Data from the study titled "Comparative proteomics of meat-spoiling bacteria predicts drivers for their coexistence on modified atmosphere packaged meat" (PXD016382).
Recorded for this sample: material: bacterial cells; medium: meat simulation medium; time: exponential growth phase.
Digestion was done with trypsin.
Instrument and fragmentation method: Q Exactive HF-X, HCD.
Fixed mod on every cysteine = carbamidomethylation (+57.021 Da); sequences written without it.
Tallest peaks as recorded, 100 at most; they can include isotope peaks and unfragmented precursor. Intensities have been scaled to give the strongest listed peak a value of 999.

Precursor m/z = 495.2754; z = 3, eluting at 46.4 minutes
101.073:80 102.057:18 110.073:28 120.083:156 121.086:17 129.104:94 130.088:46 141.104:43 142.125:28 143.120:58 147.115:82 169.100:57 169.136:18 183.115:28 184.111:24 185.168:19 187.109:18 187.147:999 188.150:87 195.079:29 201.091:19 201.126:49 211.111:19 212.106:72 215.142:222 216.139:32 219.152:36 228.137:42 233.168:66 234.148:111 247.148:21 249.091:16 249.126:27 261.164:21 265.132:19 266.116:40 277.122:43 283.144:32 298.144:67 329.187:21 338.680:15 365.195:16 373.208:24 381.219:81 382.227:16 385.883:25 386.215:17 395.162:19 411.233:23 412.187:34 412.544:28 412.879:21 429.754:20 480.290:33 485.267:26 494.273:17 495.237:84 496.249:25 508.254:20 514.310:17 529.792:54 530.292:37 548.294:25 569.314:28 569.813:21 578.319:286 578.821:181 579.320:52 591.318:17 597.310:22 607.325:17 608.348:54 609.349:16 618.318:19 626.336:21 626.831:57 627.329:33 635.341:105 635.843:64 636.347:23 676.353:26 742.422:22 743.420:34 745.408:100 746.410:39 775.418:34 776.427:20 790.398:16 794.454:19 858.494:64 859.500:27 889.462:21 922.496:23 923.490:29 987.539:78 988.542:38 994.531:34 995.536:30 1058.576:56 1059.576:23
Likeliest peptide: TLNPAELHQVFSK (0.99)
Elemental formula: C67H106N18O20
Theoretical neutral mass: 1482.7831 Da
Precursor mass error: +14.3 ppm
Stretches of unproven order: T1-L2
Fragment annotation:
a2: 187.147
y10++: 578.319
b2: 215.142
y10++ isotope: 578.821
immonium F: 120.083
y2: 234.148
y11++: 635.341
y6: 745.408
y1-H2O: 129.104
a2 isotope: 188.150
y1: 147.115
y3: 381.219
immonium Q: 101.073
y8: 987.539
internal NP: 212.106
internal PAE: 298.144
y7: 858.494
y11++ isotope: 635.843
y11-NH3++: 626.831
internal PA: 169.100
y9: 1058.576
y9++: 529.792
y5: 608.348
y10++ 2nd isotope: 579.320
y1-NH3: 130.088
internal PA-CO: 141.104
internal LN: 228.137
y6 isotope: 746.410
y8 isotope: 988.542
y9++ isotope: 530.292
internal VF-CO: 219.152
internal NPAE: 412.187
y11-NH3++ isotope: 627.329
y4: 480.290
y2-H2O: 216.139
internal NPA: 283.144
immonium H: 110.073
y10-H2O++: 569.314
y7 isotope: 859.500
internal PAELHQ: 676.353
y8-H2O++: 485.267
internal PAELH: 548.294
y10+++: 385.883
internal NP-CO: 184.111
y6++: 373.208
internal PAEL: 411.233
y11++ 2nd isotope: 636.347
y9 isotope: 1059.576
y11-H2O++: 626.336
y10-H2O++ isotope: 569.813
internal VF: 247.148
b3: 329.187
y7++: 429.754
internal AE: 201.091
immonium E: 102.057
y10+++ isotope: 386.215
y5-NH3: 591.318
immonium F isotope: 121.086
y5 isotope: 609.349
internal HQV: 365.195